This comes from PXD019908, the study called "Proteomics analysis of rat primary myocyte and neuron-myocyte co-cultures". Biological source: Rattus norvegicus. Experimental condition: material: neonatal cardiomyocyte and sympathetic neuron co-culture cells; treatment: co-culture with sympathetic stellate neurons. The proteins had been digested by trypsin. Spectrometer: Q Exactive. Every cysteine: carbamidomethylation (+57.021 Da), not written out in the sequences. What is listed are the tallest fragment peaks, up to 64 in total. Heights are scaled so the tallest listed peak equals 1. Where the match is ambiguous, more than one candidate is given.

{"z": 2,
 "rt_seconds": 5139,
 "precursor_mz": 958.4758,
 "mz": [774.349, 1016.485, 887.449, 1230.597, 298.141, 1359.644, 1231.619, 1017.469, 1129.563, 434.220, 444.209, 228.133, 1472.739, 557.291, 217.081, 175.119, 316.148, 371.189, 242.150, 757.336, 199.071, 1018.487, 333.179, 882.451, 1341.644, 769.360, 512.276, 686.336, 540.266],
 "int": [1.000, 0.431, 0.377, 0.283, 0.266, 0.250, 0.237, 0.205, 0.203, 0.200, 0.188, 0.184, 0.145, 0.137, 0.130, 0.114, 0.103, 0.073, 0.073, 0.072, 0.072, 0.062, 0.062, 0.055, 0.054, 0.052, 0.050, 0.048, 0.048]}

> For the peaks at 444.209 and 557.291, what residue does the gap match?
A gap of 113.082 fits leucine or isoleucine (L/I), residue mass 113.084.

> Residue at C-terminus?
Arginine (R)

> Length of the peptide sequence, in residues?
Length: 16 residues.

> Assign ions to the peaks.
{"y1 +R": 175.119, "y3 +CV": 434.220, "y6 +PQD": 774.349, "y7 +L": 887.449, "y8 +E": 1016.485, "y9 +L": 1129.563, "y10 +T": 1230.597, "y11 +E": 1359.644, "y12 +L": 1472.739, "b2 +DT": 217.081, "b3 +V": 316.148, "b4 +Q": 444.209, "b5 +L": 557.291, "b6 +E": 686.336, "y6-NH3": 757.336, "y11-H2O": 1341.644, "b2-H2O": 199.071, "b3-H2O": 298.141, "b5-NH3": 540.266, "b7-H2O": 769.360, "b8-H2O": 882.451, "internal VQ": 228.133, "internal QL": 242.150, "internal QLE": 371.189}

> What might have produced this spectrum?
DTVQLETLELPQDCVR
Reliability: 99%
Other contenders: none close

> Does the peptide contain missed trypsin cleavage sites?
Zero missed sites.

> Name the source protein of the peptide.
peptidylprolyl isomerase (Fkbp10, Q5U2V1), residues 271 to 286; number of other genes with the same peptide: 1.

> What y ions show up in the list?
y1, y3, y6, y7, y8, y9, y10, y11 and y12.